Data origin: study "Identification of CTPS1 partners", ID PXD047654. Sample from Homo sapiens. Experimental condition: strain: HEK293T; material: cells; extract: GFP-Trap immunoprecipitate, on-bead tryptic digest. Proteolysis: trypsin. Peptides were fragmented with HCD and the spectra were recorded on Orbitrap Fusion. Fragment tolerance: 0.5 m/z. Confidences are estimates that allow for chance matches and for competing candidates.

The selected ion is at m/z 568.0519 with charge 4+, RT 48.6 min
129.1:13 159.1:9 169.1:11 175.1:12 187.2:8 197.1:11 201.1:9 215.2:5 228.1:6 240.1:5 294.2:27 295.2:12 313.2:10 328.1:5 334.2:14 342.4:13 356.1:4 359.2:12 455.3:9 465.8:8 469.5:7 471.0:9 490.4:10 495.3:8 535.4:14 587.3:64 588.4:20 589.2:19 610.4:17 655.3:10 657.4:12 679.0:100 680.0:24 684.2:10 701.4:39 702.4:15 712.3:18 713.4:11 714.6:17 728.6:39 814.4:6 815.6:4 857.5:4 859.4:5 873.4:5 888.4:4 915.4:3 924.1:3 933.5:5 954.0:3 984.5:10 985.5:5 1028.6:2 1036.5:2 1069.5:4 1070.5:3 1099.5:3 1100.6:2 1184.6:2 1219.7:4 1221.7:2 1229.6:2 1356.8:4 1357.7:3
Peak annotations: 175.1 is y1+ | 359.2 is y3+ | 490.4 is y4+ | 587.3 is y5+ | 294.2 is y5++ | 701.4 is y6+ | 814.4 is y7+ | 1028.6 is y9+ | 1099.5 is y10+ | 714.6 is y20+++ | 873.4 is b8+ | 1069.5 is b10+ | 535.4 is b10++ | 1356.8 is b13+ | 679.0 is b13++ | 728.6 is b14++ | 684.2 is y6-NH3+ | 933.5 is y17-H2O++ | 240.1 is b2-H2O+ | 588.4 is y5+ iso1 | 702.4 is y6+ iso1 | 1070.5 is b10+ iso1 | 1100.6 is y10+ iso1 | 1357.7 is b13+ iso1
ID: KEAGTKEEPVTADVINPMALR
Confidence: 99%
Formula: C97H165N27O33S; Calculated mass: 2268.1784 Da; Share of listed intensity explained: 56%; Cleavages seen: 12 of 20; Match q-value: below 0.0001; Protein match: U4/U6.U5 tri-snRNP-associated protein 1 (SART1, O43290); Order taken from the database: E2-E8, P9-V10, A19-L20